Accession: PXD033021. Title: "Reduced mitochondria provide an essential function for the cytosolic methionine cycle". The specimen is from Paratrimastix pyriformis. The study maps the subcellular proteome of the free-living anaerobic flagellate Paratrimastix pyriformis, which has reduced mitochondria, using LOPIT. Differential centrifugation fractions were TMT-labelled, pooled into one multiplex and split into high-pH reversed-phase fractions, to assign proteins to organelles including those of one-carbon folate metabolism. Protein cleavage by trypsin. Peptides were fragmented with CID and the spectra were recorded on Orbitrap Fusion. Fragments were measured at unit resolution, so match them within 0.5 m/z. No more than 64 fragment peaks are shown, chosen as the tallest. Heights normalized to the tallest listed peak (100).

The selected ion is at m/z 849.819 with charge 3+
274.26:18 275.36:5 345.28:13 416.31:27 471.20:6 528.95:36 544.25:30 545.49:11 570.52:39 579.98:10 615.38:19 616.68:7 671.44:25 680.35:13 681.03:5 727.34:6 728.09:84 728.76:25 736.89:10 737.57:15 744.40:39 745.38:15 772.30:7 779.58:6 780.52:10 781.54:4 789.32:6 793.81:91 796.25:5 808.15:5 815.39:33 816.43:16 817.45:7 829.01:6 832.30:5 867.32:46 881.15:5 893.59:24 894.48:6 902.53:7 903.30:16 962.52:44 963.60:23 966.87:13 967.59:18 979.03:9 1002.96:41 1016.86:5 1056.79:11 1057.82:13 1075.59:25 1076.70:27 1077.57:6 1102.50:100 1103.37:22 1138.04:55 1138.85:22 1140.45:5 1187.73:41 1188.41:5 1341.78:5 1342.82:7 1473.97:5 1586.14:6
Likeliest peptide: (+229.16)-AGLVPLLYTDSILFAEAQAAVR (prob. 0.99)
Molecular formula: C115[13C]4H192N27[15N]O33
Calculated mass: 2546.4311 Da
Share of listed intensity explained: 75%
Backbone bonds with an ion: 15 of 21
Source protein: E3 ubiquitin-protein ligase HERC2 (PAPYR_6903, A0ABQ8UH86)
Observed mass: 2546.435 Da
Order not fixed by the main ion series: A1-L3, P5-L6, T9-S11, V21-R22
Peak assignments: 274.26 y2, 345.28 y3, 416.31 y4, 471.20 b3, 528.95 b8++, 544.25 y5, 570.52 b4, 615.38 y6, 671.44 b11-H2O++, 680.35 b11++, 727.34 y7-NH3, 728.09 b12-H2O++, 736.89 b12++, 744.40 y7, 745.38 y7 isotope, 780.52 b6, 781.54 b6 isotope, 793.81 b13++, 815.39 y8, 816.43 y8 isotope, 867.32 b14++, 893.59 b7, 894.48 b7 isotope, 902.53 b15++, 962.52 y9, 963.60 y9 isotope, 966.87 b16++, 1002.96 b17++, 1056.79 b8, 1057.82 b18-H2O++, 1075.59 y10, 1102.50 b19++, 1138.04 b20++, 1341.78 b11-H2O, 1586.14 b13